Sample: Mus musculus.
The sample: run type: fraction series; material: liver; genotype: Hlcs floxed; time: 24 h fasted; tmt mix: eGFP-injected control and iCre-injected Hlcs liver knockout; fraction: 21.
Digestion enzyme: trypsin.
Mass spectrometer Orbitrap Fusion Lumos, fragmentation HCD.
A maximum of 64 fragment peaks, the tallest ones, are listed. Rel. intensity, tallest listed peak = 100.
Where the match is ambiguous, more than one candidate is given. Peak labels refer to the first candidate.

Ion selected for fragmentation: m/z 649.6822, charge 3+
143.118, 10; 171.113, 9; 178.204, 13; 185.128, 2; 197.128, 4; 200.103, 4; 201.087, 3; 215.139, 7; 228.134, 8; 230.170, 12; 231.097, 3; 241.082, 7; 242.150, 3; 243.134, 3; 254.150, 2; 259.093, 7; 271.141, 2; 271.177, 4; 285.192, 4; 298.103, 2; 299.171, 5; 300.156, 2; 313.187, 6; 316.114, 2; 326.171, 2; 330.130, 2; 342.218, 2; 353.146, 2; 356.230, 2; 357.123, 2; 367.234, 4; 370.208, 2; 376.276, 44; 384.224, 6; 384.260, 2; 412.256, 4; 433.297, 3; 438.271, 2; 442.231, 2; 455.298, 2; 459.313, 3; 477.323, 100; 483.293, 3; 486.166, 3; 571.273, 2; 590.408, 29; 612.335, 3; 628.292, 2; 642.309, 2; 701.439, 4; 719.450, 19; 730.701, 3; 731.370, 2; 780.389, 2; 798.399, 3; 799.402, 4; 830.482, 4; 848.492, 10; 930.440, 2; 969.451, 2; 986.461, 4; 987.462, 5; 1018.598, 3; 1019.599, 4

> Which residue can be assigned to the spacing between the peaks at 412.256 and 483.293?
Observed difference: 71.037. Matching residue: alanine (A). Residue mass: 71.037.

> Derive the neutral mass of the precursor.
(m/z − 1.00728) × 3 = 1946.025 Da.

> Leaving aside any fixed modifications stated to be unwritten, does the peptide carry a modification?
Yes. Mods: a TMT 6/10/11-plex tag on K17.

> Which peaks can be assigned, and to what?
376.276 y1 +K[TMT6plex]
477.323 y2 +T
590.408 y3 +I
719.450 y4 +E
848.492 y5 +E
1018.598 y7 +GL
171.113 b2 +VA
228.134 b3 +G
299.171 b4 +A
412.256 b5 +L
483.293 b6 +A
612.335 b7 +E
798.399 b9 +EG
986.461 b11 +MG
459.313 y2-H2O
701.439 y4-H2O
830.482 y5-H2O
780.389 b9-H2O
143.118 a2
271.177 a4
384.260 a5
455.298 a6
185.128 int. AL
197.128 int. IT-H2O
200.103 int. AGA
201.087 int. AE
215.139 int. IT
231.097 int. EE-CO
241.082 int. EE-H2O
242.150 int. GAL
243.134 int. LE
259.093 int. EE
298.103 int. EEG-H2O
300.156 int. GLE
313.187 int. AGAL
316.114 int. EEG
330.130 int. AEE
230.170 tag ion
987.462 b11 isotope
1019.599 y7 isotope

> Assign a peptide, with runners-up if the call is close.
VAGALAEEGMGLEEITK[TMT6plex]
Chance of being right: 99%

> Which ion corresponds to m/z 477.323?
m/z 477.323 is assigned as y2, that is, the last 2 residues (TK), charge 1+.